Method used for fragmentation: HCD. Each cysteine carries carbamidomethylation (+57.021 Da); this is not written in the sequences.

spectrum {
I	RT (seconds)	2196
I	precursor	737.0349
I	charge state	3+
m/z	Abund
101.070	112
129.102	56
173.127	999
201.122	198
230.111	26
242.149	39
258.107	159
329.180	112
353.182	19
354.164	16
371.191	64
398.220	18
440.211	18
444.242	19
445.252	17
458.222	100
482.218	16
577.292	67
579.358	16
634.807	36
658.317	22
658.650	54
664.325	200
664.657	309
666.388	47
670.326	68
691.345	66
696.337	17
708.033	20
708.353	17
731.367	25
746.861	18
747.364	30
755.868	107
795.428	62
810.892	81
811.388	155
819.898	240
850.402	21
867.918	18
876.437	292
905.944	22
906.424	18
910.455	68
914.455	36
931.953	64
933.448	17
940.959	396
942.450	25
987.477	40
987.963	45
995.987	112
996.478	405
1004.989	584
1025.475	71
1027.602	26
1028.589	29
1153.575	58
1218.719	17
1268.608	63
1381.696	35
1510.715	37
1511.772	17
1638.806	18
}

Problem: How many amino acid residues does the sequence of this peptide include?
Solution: Residue count: 18.

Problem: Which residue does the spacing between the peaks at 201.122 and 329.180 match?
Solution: The gap is 128.058, which matches glutamine (Q), residue mass 128.059.

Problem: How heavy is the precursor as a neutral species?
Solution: 2208.083 Da = 3 × (m/z − 1.00728).

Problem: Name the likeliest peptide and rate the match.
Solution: SIQEIQELDKDDESLRKY 0.99

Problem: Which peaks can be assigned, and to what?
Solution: 173.13 [a2], 1004.99 [y16^2], 996.48 [y16-NH3^2], 940.96 [y15^2], 876.44 [y14^2], 819.90 [y13^2], 201.12 [b2], 258.11 [internal QE], 811.39 [b7-NH3], 101.07 [immonium Q], 329.18 [b3], 995.99 [y16-H2O^2], 755.87 [y12^2], 458.22 [b4], 810.89 [y13-H2O^2], 1025.48 [y8], 670.33 [y16^3], 910.46 [y7], 577.29 [y9^2], 691.35 [y11^2], 371.19 [internal IQE], 931.95 [y15-H2O^2], 1268.61 [y10], 795.43 [y6], 1153.58 [y9], 666.39 [y5], 242.15 [internal IQ], 1510.72 [y12], 634.81 [y10^2], 1381.70 [y11], 747.36 [y12-NH3^2], 230.11 [internal QE-CO], 731.37 [p-NH3^3], 353.18 [internal IQE-H2O], 398.22 [y6^2], 746.86 [y12-H2O^2], 867.92 [y14-NH3^2], 440.21 [b4-H2O], 1638.81 [y13], 579.36 [y4]